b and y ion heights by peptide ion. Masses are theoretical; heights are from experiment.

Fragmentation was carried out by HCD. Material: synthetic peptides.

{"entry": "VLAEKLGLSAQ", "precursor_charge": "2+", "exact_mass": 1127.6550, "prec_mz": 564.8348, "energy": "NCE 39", "mass_to_charge": [147.076, 213.160, 218.114, 284.197, 305.146, 413.239, 418.230, 475.251, 541.334, 588.335, 654.419, 711.440, 716.430, 845.473, 916.510, 1029.594], "ab": [100, 71, 32, 17, 8, 4, 2, 3, 5, 4, 3, 2, 9, 5, 17, 2], "label": ["y1+", "b2+", "y2+", "b3+", "y3+", "b4+", "y4+", "y5+", "b5+", "y6+", "b6+", "b7+", "y7+", "y8+", "y9+", "y10+"]}

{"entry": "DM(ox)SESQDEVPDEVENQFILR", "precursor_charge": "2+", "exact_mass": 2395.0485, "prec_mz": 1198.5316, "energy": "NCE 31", "mass_to_charge": [175.119, 263.070, 288.203, 350.102, 401.287, 479.144, 548.355, 566.176, 676.414, 694.235, 790.457, 809.262, 919.500, 938.304, 1018.568, 1037.373, 1147.611, 1262.638, 1359.690, 1458.759, 1587.801, 1702.828], "ab": [7, 12, 8, 5, 6, 8, 5, 3, 3, 4, 7, 6, 12, 8, 7, 7, 7, 3, 100, 9, 2, 2], "label": ["y1+", "b2+", "y2+", "b3+", "y3+", "b4+", "y4+", "b5+", "y5+", "b6+", "y6+", "b7+", "y7+", "b8+", "y8+", "b9+", "y9+", "y10+", "y11+", "y12+", "y13+", "y14+"]}

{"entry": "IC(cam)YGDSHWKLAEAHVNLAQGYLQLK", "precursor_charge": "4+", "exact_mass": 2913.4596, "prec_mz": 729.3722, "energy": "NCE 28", "mass_to_charge": [147.113, 260.197, 274.122, 388.255, 501.340, 556.924, 627.962, 665.656, 666.314, 689.335, 692.391, 721.424, 727.909, 740.408, 769.418, 805.383, 807.761, 826.768, 849.483, 881.122, 920.520, 934.466, 941.439, 948.539, 1033.604, 1041.578, 1147.647, 1207.571, 1246.715], "ab": [14, 13, 55, 7, 4, 4, 11, 4, 8, 4, 8, 22, 17, 3, 11, 11, 5, 14, 19, 100, 25, 62, 5, 12, 5, 9, 26, 3, 9], "label": ["y1+", "y2+", "b2+", "y3+", "y4+", "b14+++", "b16+++", "b17+++", "b11++", "b18+++", "y12++", "y6+", "y13++", "y19+++", "y20+++", "b21+++", "y21+++", "y22+++", "y7+", "y23+++", "y8+", "y24+++", "b16++", "y17++", "y9+", "y18++", "y10+", "b21++", "y11+"]}

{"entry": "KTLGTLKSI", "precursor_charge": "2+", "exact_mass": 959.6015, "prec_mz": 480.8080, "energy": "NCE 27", "mass_to_charge": [132.102, 219.134, 230.150, 343.234, 347.229, 371.745, 400.255, 415.261, 460.313, 501.303, 561.361, 614.387, 618.382, 731.466, 742.482, 829.514, 832.514], "ab": [16, 100, 20, 12, 29, 4, 10, 53, 10, 10, 4, 35, 26, 37, 45, 4, 43], "label": ["y1+", "y2+", "b2+", "b3+", "y3+", "b7++", "b4+", "b8++", "y4+", "b5+", "y5+", "b6+", "y6+", "y7+", "b7+", "b8+", "y8+"]}

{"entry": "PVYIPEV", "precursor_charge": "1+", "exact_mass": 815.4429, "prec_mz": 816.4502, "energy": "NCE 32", "mass_to_charge": [197.128, 247.129, 344.182, 360.192, 457.266, 473.276, 570.329], "ab": [35, 1, 29, 100, 4, 14, 1], "label": ["b2+", "y2+", "y3+", "b3+", "y4+", "b4+", "b5+"]}